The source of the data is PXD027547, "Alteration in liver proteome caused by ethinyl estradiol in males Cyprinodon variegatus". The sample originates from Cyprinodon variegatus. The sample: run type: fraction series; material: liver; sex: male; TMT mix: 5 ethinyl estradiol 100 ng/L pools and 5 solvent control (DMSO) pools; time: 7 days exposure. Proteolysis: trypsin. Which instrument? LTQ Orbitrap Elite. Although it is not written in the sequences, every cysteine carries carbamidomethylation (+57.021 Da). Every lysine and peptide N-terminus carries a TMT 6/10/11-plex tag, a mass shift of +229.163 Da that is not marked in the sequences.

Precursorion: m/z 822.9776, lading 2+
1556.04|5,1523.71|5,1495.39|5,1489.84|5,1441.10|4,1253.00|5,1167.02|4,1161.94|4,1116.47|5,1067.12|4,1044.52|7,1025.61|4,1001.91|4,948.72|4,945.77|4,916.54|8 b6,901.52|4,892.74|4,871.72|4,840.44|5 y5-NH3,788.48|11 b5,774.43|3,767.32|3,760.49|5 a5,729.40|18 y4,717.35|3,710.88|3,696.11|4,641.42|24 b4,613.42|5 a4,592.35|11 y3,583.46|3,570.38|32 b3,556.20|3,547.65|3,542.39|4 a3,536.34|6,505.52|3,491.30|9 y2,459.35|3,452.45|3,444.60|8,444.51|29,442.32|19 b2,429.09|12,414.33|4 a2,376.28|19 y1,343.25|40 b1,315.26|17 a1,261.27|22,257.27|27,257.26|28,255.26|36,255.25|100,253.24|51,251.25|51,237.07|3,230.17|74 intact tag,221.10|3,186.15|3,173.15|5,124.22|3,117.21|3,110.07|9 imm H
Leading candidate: LVQAFQHTDK (0.99)
Mods: only the fixed ones
Chemical formula: C69[13C]8H123N17[15N]2O20
Monoisotopic mass: 1643.9401 Da
Matched intensity: 38%
From protein: Peroxiredoxin-1 (A0A3Q2E1H5)
Organism: Cyprinodon variegatus
Precursor neutral mass: 1643.941 Da
Residues whose order the peaks leave open: none